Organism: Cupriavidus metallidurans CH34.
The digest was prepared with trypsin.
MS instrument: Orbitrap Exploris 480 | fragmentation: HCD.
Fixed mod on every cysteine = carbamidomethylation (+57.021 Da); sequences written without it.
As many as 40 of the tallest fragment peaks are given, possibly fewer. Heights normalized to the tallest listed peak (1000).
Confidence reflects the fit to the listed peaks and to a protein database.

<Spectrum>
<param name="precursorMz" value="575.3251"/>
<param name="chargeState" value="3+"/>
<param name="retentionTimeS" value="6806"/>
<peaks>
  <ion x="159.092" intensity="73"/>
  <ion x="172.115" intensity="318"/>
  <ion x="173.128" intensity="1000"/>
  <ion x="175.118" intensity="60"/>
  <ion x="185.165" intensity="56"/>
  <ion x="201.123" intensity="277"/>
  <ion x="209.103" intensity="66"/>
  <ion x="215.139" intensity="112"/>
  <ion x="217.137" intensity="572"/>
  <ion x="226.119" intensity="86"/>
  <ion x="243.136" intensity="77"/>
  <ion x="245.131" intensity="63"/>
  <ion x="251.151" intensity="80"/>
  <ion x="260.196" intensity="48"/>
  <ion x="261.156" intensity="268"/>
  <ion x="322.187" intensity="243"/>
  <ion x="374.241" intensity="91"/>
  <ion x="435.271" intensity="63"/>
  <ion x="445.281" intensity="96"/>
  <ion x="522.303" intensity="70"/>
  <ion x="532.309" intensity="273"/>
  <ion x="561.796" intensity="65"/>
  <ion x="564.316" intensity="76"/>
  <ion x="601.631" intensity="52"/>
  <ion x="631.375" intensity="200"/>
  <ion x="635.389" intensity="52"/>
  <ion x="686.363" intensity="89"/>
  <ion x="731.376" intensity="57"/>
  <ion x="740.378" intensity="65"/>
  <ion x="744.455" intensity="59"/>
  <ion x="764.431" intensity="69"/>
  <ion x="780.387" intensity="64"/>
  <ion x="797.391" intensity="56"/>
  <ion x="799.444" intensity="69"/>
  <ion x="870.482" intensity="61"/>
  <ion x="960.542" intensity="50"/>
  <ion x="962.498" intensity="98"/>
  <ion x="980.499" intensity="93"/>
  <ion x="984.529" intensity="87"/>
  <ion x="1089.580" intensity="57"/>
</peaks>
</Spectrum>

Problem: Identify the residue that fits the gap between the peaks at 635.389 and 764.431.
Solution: That is a gap of 129.042, so it matches glutamate (E) (residue mass 129.043).

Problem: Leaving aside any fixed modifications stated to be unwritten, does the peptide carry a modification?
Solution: Yes. Reportable: deamidation on N8.

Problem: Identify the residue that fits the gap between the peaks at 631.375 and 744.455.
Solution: Taking the difference yields 113.080, in agreement with leucine or isoleucine (L/I), residue mass 113.084.

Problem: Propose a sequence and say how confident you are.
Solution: TVLAHLEN(deam)TIVSALNK
Confidence in the match: 98%

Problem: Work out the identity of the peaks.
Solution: 173.13 (a2+), 201.12 (b2+), 532.31 (y5+), 261.16 (y2+), 322.19 (int LAH), 631.38 (y6+), 215.14 (int TI), 962.50 (b9-H2O+), 445.28 (y4+), 980.50 (b9+), 374.24 (y3+), 251.15 (int HL), 243.14 (int LE), 522.30 (b5+), 764.43 (b7+), 209.10 (int AH), 435.27 (int LAHL), 744.46 (y7+), 1089.58 (y10+), 635.39 (b6+), 960.54 (y9+)

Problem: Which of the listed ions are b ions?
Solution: b2, b5, b6, b7 and b9.

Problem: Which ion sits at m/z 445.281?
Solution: Peak at m/z 445.281, assigned y4+: the last 4 residues (ALNK), charge 1+.

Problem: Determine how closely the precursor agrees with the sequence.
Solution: The calculated m/z comes out at 575.3245, for an error of +1.1 ppm.

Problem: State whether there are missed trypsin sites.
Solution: There are none.